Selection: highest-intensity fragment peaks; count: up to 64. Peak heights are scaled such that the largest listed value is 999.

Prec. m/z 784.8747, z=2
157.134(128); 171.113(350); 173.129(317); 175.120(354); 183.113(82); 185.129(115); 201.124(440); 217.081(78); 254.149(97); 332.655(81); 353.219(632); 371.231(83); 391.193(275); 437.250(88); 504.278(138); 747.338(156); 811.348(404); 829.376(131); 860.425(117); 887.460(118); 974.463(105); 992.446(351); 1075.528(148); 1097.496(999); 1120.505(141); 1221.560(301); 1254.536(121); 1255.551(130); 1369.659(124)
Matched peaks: {"a(2)": 157.134, "y(1)": 175.120, "b(2)": 185.129, "y(3)": 437.250, "y(6)": 829.376, "y(7)": 992.446, "y(8)": 1120.505, "y(9)": 1221.560}
First choice: ALYTQYYNDVYR (99%)
Molecular formula: C73H101N17O22 | Monoisotopic mass: 1567.7307 Da | Precursor error: +2.6 ppm | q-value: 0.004 | Protein match: Uncharacterized protein (THAPSDRAFT_2170, B8BTK7) | Location: 94-105 | Measured neutral mass: 1567.735 Da | Residues the ladder does not order: A1-L2, Y7-D9, V10-Y11

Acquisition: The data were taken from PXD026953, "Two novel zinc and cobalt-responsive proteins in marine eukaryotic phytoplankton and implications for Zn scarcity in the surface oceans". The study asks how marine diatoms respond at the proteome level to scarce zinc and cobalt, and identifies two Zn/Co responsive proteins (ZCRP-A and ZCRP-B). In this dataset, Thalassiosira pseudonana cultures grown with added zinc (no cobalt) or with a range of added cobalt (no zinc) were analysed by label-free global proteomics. Conditions of this sample: organism: Thalassiosira pseudonana; strain: CCMP1335; material: whole cells; treatment: cobalt added (no zinc); time: log phase; medium: EDTA-buffered trace metal seawater medium. Protease: trypsin. Mass spectrometer used: Q Exactive.